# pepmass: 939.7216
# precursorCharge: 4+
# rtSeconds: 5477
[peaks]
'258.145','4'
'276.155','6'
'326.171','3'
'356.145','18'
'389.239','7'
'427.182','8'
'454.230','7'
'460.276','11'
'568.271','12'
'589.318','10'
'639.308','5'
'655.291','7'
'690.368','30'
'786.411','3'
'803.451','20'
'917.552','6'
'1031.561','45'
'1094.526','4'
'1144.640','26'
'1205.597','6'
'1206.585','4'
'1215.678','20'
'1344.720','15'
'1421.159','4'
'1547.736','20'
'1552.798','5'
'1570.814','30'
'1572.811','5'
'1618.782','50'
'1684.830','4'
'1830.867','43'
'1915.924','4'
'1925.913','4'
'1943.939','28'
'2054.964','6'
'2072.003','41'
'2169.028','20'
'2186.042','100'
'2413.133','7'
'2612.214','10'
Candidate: KKYGQSAGNVGDEGGVAPDIQNPEEALDLITEAIEK
Posterior probability: 90%
Modified residues: none
Chemical formula: C161H259N43O60
Cleavages seen: 17 of 35
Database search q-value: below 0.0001
Source protein: Enolase (SMACR_00379, A0A8S8ZQ61)
Taxon: Sordaria macrospora
Peak assignments: 258.145 [y2-H2O]; 276.155 [y2]; 326.171 [PDI internal]; 356.145 [PEE internal]; 389.239 [y3]; 427.182 [PEEA internal]; 454.230 [PDIQ internal]; 460.276 [y4]; 568.271 [PDIQN internal]; 589.318 [y5]; 655.291 [PEEALD internal]; 690.368 [y6]; 803.451 [y7]; 1031.561 [y9]; 1144.640 [y10]; 1205.597 [b12]; 1206.585 [b24^2]; 1215.678 [y11]; 1344.720 [y12]; 1547.736 [b16]; 1552.798 [y14-H2O]; 1570.814 [y14]; 1618.782 [b17]; 1830.867 [b19]; 1925.913 [b20-H2O]; 1943.939 [b20]; 2054.964 [b21-NH3]; 2072.003 [b21]; 2169.028 [b22-NH3]; 2186.042 [b22]; 2612.214 [b26]

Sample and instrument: Organism of origin: Sordaria macrospora. Sample details: strain: R19027 (wild type); genotype: wild type; genome: PRJNA391581; material: mycelium; time: 7 days; medium: BMM liquid medium; method: trypsin digestion, pH 8. Digestion enzyme: trypsin.